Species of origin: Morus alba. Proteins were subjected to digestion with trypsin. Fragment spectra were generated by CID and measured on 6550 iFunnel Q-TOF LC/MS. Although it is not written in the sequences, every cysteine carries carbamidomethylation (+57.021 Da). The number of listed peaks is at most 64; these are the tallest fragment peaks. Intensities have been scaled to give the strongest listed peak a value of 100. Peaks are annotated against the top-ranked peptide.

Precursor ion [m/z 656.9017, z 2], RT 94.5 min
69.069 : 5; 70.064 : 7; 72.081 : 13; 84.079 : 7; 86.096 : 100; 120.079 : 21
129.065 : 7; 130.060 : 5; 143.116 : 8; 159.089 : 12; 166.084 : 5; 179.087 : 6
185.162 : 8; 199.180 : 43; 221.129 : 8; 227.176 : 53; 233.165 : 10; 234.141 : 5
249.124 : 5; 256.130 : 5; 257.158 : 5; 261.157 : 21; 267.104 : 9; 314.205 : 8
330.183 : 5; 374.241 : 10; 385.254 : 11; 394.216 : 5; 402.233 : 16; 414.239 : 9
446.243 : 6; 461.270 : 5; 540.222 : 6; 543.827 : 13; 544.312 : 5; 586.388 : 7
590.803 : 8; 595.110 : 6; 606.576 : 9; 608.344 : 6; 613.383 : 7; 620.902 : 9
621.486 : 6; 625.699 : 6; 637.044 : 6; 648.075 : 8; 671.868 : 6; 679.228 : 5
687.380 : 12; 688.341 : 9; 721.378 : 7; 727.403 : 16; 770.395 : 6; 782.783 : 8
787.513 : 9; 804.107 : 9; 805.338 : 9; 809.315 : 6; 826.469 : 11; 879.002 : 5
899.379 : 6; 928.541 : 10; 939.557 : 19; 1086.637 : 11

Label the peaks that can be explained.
{"imm. L/I": 86.096, "b2": 227.176, "a2": 199.180, "imm. F": 120.079, "internal IF": 261.157, "y8": 939.557, "y6": 727.403, "y9 2+": 543.827, "imm. V": 72.081, "y9": 1086.637, "y7": 826.469, "y3": 385.254, "b3": 374.241, "b8": 928.541, "internal IF-CO": 233.165, "imm. P": 70.064, "b5": 586.388, "y8-H2O 2+": 461.270}

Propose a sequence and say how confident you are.
IIFLVDNIPIR (99%)

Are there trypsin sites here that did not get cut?
No.

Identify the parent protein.
Xyloglucan endotransglucosylase/hydrolase (L484_021404, W9S6K2, Morus notabilis), residues 152 to 162; the same sequence is also encoded elsewhere (other genes: 1).

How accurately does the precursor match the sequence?
The error is -2.0 ppm relative to the theoretical m/z of 656.9030.

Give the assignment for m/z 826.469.
m/z 826.469 is due to y7, that is, the last 7 residues (VDNIPIR), charge 1+.